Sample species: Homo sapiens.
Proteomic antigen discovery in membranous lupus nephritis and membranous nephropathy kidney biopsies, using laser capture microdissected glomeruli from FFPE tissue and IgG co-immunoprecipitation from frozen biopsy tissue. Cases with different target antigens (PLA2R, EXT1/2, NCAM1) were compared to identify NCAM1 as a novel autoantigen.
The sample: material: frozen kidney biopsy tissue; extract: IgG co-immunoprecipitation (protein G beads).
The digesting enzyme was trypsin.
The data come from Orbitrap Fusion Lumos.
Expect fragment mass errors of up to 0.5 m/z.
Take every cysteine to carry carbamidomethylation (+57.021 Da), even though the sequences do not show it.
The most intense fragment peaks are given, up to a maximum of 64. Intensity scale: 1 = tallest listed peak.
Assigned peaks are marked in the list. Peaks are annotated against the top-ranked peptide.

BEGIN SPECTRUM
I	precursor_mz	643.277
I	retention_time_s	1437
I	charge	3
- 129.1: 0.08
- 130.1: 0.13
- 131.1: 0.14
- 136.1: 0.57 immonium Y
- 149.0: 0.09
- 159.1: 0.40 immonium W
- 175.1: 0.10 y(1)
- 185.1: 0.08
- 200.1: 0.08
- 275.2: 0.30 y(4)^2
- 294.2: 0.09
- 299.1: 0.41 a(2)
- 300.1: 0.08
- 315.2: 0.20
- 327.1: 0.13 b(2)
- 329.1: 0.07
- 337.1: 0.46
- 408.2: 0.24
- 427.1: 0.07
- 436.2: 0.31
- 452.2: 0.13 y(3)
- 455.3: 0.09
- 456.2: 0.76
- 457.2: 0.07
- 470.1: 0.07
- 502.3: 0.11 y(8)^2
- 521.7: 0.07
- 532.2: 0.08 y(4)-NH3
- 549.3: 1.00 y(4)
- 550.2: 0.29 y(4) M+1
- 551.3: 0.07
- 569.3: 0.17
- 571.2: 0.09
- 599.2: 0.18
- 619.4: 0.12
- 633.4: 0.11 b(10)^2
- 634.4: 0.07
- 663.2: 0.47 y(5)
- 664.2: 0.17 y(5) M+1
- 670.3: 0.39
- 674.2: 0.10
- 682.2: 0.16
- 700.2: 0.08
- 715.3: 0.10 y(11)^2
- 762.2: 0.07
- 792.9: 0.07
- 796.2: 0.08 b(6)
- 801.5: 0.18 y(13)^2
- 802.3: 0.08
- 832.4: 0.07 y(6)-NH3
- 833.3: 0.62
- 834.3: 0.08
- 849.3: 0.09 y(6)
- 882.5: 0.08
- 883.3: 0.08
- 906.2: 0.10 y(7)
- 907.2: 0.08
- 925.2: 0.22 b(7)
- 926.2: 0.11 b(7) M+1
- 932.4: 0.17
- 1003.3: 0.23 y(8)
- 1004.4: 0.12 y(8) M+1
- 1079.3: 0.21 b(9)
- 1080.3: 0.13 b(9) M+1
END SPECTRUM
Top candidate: YYATHCEPGWNPYNR
How sure: secure
Mods: only the fixed ones | Molecular formula: C87H114N24O25S | Monoisotopic mass: 1926.8108 Da | Bond coverage: 10 of 14 | Protein match: Secretory phospholipase A2 receptor (PLA2R1, Q13018) | Residues: 373-387 | Taxon: Homo sapiens | Neutral mass: 1926.809 Da | Stretches of unproven order: A3-T4, H5-C6, Y13-N14